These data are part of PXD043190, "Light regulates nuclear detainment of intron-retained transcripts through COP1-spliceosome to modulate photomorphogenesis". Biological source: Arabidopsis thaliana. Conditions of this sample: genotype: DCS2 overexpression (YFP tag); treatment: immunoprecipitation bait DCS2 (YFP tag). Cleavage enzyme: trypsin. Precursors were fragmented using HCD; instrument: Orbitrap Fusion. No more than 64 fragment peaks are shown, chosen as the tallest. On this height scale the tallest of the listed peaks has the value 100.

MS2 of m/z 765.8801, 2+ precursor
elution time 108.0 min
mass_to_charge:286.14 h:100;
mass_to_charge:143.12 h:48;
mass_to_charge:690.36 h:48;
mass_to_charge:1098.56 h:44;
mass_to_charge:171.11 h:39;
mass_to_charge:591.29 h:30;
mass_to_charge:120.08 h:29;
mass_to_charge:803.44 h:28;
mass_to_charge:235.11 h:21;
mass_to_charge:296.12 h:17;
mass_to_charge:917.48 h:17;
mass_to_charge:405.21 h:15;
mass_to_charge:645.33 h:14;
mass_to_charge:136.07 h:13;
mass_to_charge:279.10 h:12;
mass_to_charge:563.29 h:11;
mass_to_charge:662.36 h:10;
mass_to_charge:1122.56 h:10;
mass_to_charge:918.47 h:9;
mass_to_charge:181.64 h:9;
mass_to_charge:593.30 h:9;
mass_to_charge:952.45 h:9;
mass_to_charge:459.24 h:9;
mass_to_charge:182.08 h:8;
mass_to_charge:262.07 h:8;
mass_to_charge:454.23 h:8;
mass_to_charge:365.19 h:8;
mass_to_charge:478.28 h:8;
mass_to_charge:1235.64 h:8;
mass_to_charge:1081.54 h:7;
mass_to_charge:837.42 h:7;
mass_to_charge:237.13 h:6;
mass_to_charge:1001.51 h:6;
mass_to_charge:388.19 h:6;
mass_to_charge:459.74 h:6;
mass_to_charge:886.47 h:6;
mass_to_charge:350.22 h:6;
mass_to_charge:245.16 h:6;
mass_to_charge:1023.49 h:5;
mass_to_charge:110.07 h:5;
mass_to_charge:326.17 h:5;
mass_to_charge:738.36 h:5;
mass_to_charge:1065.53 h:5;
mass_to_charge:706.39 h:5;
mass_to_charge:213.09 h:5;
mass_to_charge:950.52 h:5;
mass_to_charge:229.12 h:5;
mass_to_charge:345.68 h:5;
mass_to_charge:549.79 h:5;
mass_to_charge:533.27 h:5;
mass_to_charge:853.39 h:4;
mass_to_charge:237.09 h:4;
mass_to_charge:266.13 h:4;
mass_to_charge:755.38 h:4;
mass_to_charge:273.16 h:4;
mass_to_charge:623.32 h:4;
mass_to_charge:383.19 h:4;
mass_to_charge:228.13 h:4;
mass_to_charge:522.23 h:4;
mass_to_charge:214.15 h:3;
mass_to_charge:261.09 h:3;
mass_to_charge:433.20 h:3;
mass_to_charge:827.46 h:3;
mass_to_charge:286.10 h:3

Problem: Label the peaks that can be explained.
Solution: 110.07 H immonium | 120.08 F immonium | 136.07 Y immonium | 143.12 a2+ | 171.11 b2+ | 182.08 y1+ | 213.09 int. PD | 228.13 int. IN | 229.12 int. LD | 237.13 int. HV | 266.13 int. QH | 279.10 y2-NH3+ | 286.14 b3+ | 296.12 y2+ | 326.17 int. PDI | 350.22 int. HVI | 365.19 int. QHV | 405.21 a4+ | 433.20 b4+ | 454.23 int. PDIQ | 478.28 int. IQHV | 549.79 y9++ | 591.29 int. PDIQH | 623.32 y10++ | 645.33 y5+ | 690.36 int. PDIQHV | 886.47 y7+ | 1001.51 y8+ | 1023.49 b9+ | 1081.54 y9-NH3+ | 1098.56 y9+ | 1122.56 b10+ | 1235.64 b11+

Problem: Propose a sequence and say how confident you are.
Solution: GLDFPDIQHVINY 99%

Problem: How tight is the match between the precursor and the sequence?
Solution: The computed m/z is 765.8830; the error is therefore -3.8 ppm.

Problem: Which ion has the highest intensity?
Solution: That peak, m/z 286.14, is b3+: the first 3 residues (GLD), charge 1+.